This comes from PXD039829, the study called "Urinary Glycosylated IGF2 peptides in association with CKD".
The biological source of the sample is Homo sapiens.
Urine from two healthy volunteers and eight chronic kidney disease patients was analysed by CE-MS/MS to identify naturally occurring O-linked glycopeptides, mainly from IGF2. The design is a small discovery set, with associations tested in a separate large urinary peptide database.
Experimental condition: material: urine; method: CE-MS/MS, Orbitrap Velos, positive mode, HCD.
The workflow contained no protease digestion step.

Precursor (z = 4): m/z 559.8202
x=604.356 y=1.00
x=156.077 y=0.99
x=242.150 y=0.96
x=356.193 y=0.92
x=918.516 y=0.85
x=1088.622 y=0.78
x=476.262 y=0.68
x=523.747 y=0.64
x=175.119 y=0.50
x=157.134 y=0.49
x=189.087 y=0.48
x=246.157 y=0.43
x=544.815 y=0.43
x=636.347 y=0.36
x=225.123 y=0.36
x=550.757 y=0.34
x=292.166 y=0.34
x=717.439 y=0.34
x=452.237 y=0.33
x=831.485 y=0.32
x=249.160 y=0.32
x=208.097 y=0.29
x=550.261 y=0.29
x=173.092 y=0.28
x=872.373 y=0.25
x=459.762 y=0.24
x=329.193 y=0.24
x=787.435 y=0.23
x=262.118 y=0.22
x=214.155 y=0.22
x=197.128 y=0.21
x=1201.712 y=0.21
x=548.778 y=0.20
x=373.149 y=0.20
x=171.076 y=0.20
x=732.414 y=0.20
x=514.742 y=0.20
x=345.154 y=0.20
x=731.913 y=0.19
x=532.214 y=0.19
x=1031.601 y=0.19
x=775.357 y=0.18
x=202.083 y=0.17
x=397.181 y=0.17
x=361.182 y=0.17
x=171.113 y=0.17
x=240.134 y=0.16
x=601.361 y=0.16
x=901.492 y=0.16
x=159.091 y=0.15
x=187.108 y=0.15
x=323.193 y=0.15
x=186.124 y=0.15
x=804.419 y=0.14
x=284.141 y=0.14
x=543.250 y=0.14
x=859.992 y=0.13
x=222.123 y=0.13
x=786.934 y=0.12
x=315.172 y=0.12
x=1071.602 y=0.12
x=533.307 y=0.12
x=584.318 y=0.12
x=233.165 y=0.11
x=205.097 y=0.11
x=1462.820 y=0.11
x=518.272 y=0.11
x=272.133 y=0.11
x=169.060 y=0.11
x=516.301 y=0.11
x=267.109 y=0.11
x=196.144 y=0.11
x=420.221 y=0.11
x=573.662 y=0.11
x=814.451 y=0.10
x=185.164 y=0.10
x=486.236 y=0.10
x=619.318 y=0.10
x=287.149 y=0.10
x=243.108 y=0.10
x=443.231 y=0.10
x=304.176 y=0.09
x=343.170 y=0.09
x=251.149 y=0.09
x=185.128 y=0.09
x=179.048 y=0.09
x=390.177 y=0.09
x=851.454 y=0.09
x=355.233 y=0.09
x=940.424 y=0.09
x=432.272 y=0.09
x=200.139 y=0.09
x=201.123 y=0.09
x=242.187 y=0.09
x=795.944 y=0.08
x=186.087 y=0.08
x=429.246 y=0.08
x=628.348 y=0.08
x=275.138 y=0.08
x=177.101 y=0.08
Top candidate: LQIYKQGGFLGLSNIKFRPG (confident)
PTMs: none
Theoretical neutral mass: 2235.2528 Da
Precursor mass error: -0.5 ppm
Intensity explained: 41%
Backbone bonds with an ion: 14 of 19
Taxon: Homo sapiens
Precursor neutral mass: 2235.252 Da
Residues the ladder does not order: L1-Q2, G7-F9, S13-N14, P19-G20
Assigned peaks: 173.09 y2, 214.16 a2, 225.12 b2-17, 242.15 b2, 243.11 int. QGG, 262.12 int. GGF, 329.19 y3, 355.23 b3, 390.18 int. QGGF, 420.22 int. YKQ, 432.27 int. KFR, 459.76 y8^2+, 476.26 y4, 516.30 y9^2+, 533.31 int. QIYK, 544.82 y10^2+, 573.66 y16^3+, 601.36 y11^2+, 604.36 y5, 717.44 y6, 731.91 y14^2+, 732.41 y14^2+ iso1, 786.93 y15-18^2+, 787.44 y15-17^2+, 795.94 y15^2+, 814.45 b7-17, 859.99 y16^2+, 901.49 y8-17, 918.52 y8, 1031.60 y9, 1071.60 y10-17, 1088.62 y10, 1201.71 y11, 1462.82 y14